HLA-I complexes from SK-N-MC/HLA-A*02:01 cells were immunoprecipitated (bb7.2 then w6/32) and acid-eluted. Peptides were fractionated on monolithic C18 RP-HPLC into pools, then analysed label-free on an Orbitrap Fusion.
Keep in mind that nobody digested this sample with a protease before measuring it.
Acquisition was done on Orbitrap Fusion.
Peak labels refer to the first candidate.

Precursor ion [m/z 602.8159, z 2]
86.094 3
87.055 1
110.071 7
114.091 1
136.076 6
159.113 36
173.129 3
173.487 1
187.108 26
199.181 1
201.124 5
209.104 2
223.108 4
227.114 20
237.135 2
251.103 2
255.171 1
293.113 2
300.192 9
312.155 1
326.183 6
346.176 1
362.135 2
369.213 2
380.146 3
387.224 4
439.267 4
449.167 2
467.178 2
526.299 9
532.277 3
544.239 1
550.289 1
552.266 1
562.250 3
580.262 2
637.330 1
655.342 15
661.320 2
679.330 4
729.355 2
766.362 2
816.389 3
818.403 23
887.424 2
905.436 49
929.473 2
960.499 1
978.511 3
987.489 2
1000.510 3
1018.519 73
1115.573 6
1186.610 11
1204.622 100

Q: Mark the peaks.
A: 227.114 -> y2, 326.183 -> y3, 439.267 -> y4, 526.299 -> y5, 655.342 -> y6, 818.403 -> y7, 905.436 -> y8, 1018.519 -> y9, 187.108 -> b2, 300.192 -> b3, 387.224 -> b4, 550.289 -> b5, 679.330 -> b6, 766.362 -> b7, 978.511 -> b9, 1115.573 -> b10, 209.104 -> y2-H2O, 637.330 -> y6-H2O, 887.424 -> y8-H2O, 1000.510 -> y9-H2O, 369.213 -> b4-H2O, 532.277 -> b5-H2O, 661.320 -> b6-H2O, 960.499 -> b9-H2O, 159.113 -> a2, 1204.622 -> p, 173.129 -> internal LS-CO, 201.124 -> internal LS, 223.108 -> internal SY-CO, 237.135 -> internal VH, 251.103 -> internal SY, 293.113 -> internal YE, 362.135 -> internal SYE-H2O, 380.146 -> internal SYE, 467.178 -> internal SYES, 110.071 -> H immonium, 136.076 -> Y immonium

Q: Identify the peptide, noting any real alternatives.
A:
1. SVLSYESLVHA	99%

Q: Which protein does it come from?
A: Peroxisomal membrane protein PMP34 (SLC25A17, O43808), residues 3 to 13.

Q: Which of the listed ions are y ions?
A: y2, y3, y4, y5, y6, y7, y8 and y9.